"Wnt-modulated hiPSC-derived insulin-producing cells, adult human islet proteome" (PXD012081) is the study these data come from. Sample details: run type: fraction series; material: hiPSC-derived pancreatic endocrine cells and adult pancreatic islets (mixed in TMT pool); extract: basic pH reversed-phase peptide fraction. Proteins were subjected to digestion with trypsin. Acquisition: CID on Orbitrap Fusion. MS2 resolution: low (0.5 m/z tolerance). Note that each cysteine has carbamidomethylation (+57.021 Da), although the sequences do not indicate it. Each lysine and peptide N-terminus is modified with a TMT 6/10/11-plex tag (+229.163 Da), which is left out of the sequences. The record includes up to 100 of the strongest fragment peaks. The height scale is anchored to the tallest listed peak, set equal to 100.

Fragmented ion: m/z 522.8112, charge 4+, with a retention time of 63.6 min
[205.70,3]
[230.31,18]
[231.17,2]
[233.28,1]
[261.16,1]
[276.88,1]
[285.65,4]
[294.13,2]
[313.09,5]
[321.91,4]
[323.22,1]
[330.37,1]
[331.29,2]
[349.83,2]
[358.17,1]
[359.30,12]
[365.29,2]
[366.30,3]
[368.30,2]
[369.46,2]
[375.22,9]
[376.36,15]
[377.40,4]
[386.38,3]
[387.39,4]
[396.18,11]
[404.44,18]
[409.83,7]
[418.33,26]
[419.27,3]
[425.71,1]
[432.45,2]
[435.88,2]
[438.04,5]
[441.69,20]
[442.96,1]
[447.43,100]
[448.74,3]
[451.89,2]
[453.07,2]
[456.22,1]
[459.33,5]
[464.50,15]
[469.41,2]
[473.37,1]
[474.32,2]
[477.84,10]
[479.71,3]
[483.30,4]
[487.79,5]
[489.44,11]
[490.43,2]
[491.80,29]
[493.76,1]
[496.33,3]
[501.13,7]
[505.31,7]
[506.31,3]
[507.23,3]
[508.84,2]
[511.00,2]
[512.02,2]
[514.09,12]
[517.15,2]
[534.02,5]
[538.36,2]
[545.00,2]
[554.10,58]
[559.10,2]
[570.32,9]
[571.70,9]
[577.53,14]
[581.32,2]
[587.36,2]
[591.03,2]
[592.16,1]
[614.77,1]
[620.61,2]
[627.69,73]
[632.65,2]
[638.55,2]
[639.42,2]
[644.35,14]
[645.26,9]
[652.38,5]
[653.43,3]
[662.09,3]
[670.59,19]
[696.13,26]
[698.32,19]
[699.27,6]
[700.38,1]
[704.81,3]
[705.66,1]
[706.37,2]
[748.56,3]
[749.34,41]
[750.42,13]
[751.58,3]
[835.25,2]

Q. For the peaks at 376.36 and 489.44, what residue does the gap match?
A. It works out to 113.08, which fits leucine or isoleucine (L/I) (residue mass 113.08).

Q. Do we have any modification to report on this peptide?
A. No, none to report.

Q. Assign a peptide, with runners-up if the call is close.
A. EPNQHFKPYLK
Confidence in the match: 99%

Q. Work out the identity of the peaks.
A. 359.30 b1+, 375.22 y4++, 376.36 y1+, 377.40 y1+ M+1, 418.33 b5++, 447.43 b7+++, 464.50 y7+++, 489.44 y2+, 490.43 y2+ M+1, 491.80 b6++, 554.10 y5++, 570.32 b3+, 577.53 y10+++, 627.69 y6++, 670.59 b7++, 696.13 y7++, 698.32 b4+, 699.27 b4+ M+1

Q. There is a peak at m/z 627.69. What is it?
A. Assignment for m/z 627.69: y6++, i.e. the last 6 residues (FKPYLK), charge 2+.

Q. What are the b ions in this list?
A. b1, b3, b4, b5, b6 and b7.